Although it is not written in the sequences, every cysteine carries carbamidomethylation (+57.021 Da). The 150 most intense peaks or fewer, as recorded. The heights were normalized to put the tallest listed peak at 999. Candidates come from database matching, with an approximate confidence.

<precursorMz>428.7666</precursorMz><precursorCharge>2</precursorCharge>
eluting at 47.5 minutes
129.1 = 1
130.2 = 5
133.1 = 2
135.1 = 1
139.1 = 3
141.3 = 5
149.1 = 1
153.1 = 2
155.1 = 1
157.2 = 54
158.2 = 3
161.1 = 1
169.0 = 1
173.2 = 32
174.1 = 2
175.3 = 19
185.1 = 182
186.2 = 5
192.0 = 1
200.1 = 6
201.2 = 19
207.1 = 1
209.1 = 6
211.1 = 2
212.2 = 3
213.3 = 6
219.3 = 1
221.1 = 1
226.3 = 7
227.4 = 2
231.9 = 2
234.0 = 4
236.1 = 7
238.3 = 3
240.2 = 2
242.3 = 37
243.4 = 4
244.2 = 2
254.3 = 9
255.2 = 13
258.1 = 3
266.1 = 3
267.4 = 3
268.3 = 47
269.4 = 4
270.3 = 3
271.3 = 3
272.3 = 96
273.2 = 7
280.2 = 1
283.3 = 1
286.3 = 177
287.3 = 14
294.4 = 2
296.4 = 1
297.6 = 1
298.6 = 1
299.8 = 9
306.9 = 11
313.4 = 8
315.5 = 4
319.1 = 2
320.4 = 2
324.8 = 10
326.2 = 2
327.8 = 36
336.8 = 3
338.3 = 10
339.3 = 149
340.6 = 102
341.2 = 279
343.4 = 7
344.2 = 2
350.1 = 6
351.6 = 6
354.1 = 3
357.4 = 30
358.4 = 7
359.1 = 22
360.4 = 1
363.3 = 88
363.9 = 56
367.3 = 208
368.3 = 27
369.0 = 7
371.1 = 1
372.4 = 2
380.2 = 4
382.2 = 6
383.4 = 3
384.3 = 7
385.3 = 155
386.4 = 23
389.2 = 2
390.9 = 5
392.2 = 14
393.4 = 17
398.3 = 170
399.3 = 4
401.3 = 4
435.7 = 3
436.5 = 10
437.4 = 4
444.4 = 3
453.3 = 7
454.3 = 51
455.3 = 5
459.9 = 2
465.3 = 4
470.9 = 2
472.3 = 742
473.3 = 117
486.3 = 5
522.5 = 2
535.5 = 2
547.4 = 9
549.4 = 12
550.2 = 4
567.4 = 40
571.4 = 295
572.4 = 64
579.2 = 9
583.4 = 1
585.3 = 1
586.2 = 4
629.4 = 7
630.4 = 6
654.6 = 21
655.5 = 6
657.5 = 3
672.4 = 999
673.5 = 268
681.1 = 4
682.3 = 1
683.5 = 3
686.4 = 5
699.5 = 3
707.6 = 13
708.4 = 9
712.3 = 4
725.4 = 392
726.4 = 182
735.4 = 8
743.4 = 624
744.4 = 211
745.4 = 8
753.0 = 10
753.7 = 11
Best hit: IALSSPLR
P(correct): 40%
Next best: ILASSPLR (15%); AEAIALIR (5%); something else (40%)
Fragment matches (best match): b2 at 185.1; y6-H2O++ at 327.8; y7-H2O++ at 363.3; b4-H2O or y3-H2O at 367.3; y3 or b4 at 385.3; y4 at 472.3; y4 iso1 at 473.3; y6 at 672.4; y6 iso1 at 673.5; y7-H2O at 725.4; y7 at 743.4; y7 iso1 at 744.4

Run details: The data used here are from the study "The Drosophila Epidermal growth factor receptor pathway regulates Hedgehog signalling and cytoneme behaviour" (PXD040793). Material from Drosophila melanogaster was analysed. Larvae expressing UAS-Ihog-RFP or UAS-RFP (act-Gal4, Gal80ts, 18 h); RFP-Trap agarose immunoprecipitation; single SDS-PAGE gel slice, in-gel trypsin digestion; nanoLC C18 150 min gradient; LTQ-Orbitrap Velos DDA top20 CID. Conditions of this sample: material: whole larvae; genotype: act-Gal4, Gal80ts > UAS-RFP; treatment: RFP-Trap pull-down of RFP alone (control); time: 18 h transgene expression; extract: RFP-Trap immunoprecipitate. The protease here was trypsin. Fragmentation by CID; spectra measured on LTQ Orbitrap Velos. The fragment scans are low resolution (about ±0.5 m/z).